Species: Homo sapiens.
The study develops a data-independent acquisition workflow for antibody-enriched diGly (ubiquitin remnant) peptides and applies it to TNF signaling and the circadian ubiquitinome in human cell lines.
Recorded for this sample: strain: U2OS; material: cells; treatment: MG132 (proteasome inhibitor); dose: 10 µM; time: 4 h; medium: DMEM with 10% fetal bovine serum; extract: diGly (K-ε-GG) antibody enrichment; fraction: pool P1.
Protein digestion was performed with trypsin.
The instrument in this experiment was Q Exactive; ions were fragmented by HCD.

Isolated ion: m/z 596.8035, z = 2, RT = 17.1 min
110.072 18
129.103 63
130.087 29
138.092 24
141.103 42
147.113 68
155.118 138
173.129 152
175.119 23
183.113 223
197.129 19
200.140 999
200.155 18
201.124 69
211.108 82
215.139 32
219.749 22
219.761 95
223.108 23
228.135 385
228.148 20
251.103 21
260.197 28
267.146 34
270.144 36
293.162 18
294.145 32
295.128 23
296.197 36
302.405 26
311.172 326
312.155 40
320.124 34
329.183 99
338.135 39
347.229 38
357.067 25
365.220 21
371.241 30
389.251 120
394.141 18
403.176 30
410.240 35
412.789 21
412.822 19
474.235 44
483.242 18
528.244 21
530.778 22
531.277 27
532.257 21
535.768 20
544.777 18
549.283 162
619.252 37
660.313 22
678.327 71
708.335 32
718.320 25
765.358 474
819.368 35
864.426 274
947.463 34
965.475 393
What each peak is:
ion	m/z
y1 +K	147.113
y2 +K(+114.04)	389.251
y3 +C(+57.02)	549.283
y4 +E	678.327
y5 +S	765.358
y6 +V	864.426
y7 +T	965.475
y7++	483.242
b2 +NL	228.135
b3 +T	329.183
y1-H2O	129.103
y1-NH3	130.087
y2-H2O	371.241
y3-NH3	532.257
y4-H2O	660.313
y7-H2O	947.463
y7-H2O++	474.235
y8-H2O++	530.778
b2-NH3	211.108
b3-H2O	311.172
b3-NH3	312.155
b4-H2O	410.240
a2	200.140
internal-TV-CO	173.129
internal-TV-H2O	183.113
internal-LT-H2O	197.129
internal-TV	201.124
internal-LT	215.139
internal-C(+57.02)K(+114.04)	403.176
internal-SEC(+57.02)K(+114.04)	619.252
y8-H2O++ isotope	531.277
Best hit: NLTVSEC(+57.02)K(+114.04)K
Estimated confidence: 99%
Elemental formula: C48H85N15O18S
Calculated monoisotopic mass: 1191.5918 Da
Error: +0.6 ppm
Backbone bonds with an ion: 7 of 8
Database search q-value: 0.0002
Species: Homo sapiens